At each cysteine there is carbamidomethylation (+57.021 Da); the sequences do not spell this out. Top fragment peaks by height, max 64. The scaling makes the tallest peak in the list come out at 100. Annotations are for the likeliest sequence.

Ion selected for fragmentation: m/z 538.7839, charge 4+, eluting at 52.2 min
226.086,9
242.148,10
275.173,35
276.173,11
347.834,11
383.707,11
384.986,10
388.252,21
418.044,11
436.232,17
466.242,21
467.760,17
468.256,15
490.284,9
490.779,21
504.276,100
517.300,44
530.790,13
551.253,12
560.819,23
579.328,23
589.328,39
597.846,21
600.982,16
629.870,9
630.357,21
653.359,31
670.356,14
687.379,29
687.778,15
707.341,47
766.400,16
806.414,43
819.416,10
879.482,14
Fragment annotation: 275.173 (y3 +GAK), 388.252 (y4 +I), 630.357 (y6 +NQ), 687.379 (y7 +G), 766.400 (b6), 383.707 (b6^2), 879.482 (b7 +I), 504.276 (b8^2 +Q), 560.819 (b9^2 +I), 589.328 (b10^2 +G), 653.359 (b11^2 +Q), 670.356 (y7-17), 242.148 (internal-IQ)
Best candidate: MREIVHIQIGQCGNQIGAK (very high)
PTMs: only the fixed ones
Molecular formula: C90H154N30O27S2
Theoretical neutral mass: 2151.1041 Da
Matched intensity: 47%
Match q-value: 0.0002
Taxon: Mus musculus
Precursor neutral mass: 2151.106 Da
Order taken from the database: M1-H6, N14-Q15, G17-K19

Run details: Taxon: Mus musculus. Recorded for this sample: material: platelet lysate; extract: HILIC glycopeptide enrichment of tryptic peptides. Protein digestion was performed with trypsin. Fragment spectra were generated by HCD and measured on Orbitrap Exploris 480.